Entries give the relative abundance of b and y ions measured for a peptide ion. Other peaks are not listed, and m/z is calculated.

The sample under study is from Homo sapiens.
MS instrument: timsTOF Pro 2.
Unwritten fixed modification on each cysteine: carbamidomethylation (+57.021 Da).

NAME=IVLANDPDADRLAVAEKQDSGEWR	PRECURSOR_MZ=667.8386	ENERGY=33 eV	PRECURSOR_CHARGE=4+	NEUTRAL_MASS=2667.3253
213.160   62 "b2";
361.198   8 "y2";
439.194   83 "y7^2+";
503.241   53 "y8^2+";
511.324   47 "b5";
547.262   91 "y4";
603.281   50 "y10^2+";
626.351   81 "b6";
634.294   82 "y5";
652.815   83 "y11^2+";
688.334   66 "y12^2+";
749.321   100 "y6";
877.380   36 "y7";
909.468   39 "b9";
915.958   45 "y16^2+";
1021.998   85 "y18^2+";
1079.512   72 "y19^2+";
1134.517   35 "y9";
1136.533   42 "y20^2+";
1172.052   68 "y21^2+";
1228.594   76 "y22^2+"

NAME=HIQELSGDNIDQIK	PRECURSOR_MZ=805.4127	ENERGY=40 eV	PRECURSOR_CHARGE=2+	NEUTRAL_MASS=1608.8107
260.197   9 "y2";
708.367   100 "b6";
880.416   63 "b8";
902.458   41 "y8";
989.490   9 "y9";
1359.675   50 "y12";
1472.759   55 "y13"

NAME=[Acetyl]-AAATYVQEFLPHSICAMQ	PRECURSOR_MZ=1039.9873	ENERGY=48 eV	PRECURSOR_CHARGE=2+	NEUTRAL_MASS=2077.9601
509.185   97 "y4";
709.301   93 "y6";
747.367   56 "b7";
943.412   100 "y8";
1023.478   57 "b9";
1233.615   69 "b11"

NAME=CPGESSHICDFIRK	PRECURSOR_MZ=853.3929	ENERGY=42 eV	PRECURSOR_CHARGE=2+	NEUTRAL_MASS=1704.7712
303.214   50 "y2";
315.112   53 "b3";
416.298   76 "y3";
444.155   57 "b4";
531.187   27 "b5";
563.366   100 "y4";
678.393   52 "y5";
755.278   29 "b7";
838.424   23 "y6";
868.362   40 "b8";
951.508   58 "y7";
1088.567   68 "y8";
1175.599   7 "y9";
1262.631   45 "y10";
1403.572   31 "b12";
1448.695   15 "y12"

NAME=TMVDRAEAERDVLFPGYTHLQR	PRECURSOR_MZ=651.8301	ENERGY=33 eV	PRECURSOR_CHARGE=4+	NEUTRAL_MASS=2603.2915
277.164   100 "y4^2+";
416.262   48 "y3";
486.257   39 "y8^2+";
553.320   52 "y4";
654.368   56 "y5";
743.870   42 "b13^2+";
803.372   36 "b7";
817.404   100 "b14^2+";
817.432   60 "y6";
874.453   52 "y7";
894.441   54 "b16^2+";
971.506   44 "y8";
975.973   83 "b17^2+"